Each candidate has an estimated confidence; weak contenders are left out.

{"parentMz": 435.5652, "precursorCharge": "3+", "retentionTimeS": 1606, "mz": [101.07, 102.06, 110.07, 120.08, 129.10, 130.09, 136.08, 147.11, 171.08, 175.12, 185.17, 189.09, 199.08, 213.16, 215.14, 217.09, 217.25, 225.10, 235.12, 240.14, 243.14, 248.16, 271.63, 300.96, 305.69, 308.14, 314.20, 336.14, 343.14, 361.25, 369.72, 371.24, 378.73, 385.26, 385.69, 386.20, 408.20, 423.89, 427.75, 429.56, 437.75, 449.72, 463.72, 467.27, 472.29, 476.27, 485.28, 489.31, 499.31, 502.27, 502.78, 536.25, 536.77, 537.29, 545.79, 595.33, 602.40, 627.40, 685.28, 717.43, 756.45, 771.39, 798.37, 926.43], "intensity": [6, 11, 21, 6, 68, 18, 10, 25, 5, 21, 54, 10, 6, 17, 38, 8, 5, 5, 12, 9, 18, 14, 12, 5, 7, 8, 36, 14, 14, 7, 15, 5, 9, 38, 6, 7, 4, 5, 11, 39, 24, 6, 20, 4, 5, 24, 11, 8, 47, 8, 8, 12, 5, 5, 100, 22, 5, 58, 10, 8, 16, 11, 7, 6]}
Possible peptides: {"ESHPHDIQITK": "99%"}
Modifications: none
Molecular formula: C56H89N17O19
Share of listed intensity explained: 35%
Bonds covered: 9 of 10
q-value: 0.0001
Source protein: Inosine-5'-monophosphate dehydrogenase (guaB, A0A1D2KFH5)
Protein positions: 472-482
Neutral mass: 1303.674 Da
Annotated peaks: 101.07 = Q immonium, 102.06 = a(1), 110.07 = H immonium, 129.10 = y(1)-H2O, 130.09 = y(1)-NH3, 147.11 = y(1), 189.09 = a(2), 199.08 = b(2)-H2O, 217.09 = b(2), 248.16 = y(2), 336.14 = b(3)-H2O, 343.14 = b(6)-H2O^2+, 361.25 = y(3), 427.75 = y(7)^2+, 429.56 = p-H2O^3+, 463.72 = b(8)-H2O^2+, 467.27 = y(8)-H2O^2+, 472.29 = y(4)-NH3, 476.27 = y(8)^2+, 489.31 = y(4), 602.40 = y(5), 685.28 = b(6)-H2O, 717.43 = y(6), 798.37 = b(7)-H2O, 926.43 = b(8)-H2O

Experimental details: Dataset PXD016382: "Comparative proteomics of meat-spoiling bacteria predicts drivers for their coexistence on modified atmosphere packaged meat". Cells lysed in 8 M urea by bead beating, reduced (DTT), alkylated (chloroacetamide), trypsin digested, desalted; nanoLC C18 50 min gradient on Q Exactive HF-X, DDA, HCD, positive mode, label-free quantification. Experimental condition: material: bacterial cells; medium: meat simulation medium; time: exponential growth phase. Digested with trypsin. Spectra were recorded on Q Exactive HF-X using HCD fragmentation.